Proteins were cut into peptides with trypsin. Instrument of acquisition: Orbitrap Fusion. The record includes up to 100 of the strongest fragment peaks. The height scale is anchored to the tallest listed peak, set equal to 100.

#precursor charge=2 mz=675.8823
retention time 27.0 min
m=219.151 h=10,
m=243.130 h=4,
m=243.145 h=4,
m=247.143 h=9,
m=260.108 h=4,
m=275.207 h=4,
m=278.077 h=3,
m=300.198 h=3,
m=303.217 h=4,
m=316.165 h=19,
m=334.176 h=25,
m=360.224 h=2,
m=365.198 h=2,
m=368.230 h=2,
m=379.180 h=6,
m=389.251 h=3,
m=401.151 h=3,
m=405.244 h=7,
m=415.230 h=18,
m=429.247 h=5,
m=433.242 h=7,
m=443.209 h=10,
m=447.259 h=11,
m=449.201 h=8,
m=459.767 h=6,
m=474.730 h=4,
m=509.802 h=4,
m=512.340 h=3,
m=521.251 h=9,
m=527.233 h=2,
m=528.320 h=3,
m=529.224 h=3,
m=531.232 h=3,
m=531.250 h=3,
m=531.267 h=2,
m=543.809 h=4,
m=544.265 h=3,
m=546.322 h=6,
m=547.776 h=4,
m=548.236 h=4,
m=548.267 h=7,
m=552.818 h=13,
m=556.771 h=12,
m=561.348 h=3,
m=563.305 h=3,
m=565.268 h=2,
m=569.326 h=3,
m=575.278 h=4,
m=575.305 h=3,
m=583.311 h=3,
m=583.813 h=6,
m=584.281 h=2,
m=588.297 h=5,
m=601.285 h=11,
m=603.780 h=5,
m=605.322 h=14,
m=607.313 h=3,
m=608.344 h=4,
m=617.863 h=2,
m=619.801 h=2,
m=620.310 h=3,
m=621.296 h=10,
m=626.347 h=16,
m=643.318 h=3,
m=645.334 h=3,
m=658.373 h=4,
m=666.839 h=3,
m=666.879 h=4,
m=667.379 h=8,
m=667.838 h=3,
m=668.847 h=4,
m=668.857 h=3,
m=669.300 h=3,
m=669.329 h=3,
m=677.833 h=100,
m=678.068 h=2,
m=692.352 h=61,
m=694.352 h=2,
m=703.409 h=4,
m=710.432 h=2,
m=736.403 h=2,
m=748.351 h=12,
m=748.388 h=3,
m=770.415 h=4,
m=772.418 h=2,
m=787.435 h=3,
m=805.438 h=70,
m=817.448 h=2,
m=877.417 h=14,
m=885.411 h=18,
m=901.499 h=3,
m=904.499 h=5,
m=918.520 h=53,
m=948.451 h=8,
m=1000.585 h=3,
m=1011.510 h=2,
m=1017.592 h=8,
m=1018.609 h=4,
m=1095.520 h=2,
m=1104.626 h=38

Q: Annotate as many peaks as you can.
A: 805.438 = y7+, 692.352 = y6+, 918.520 = y8+, 1104.626 = y10+, 334.176 = b3+, 316.165 = b3-H2O+, 415.230 = b4-H2O+, 626.347 = y11++, 605.322 = y5+, 552.818 = y10++, 447.259 = int(FSVL), 219.151 = a2+, 247.143 = b2+, 667.379 = precursor-NH3++, 1017.592 = y9+, 433.242 = b4+, 546.322 = b5+, 459.767 = y8++, 588.297 = y5-NH3+, 243.145 = int(NK), 543.809 = y10-H2O++, 666.879 = precursor-H2O++, 275.207 = y2+, 901.499 = y8-NH3+, 528.320 = b5-H2O+, 787.435 = y7-H2O+, 389.251 = y3+

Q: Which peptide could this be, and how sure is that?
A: VFSVLLSSENKK (very high)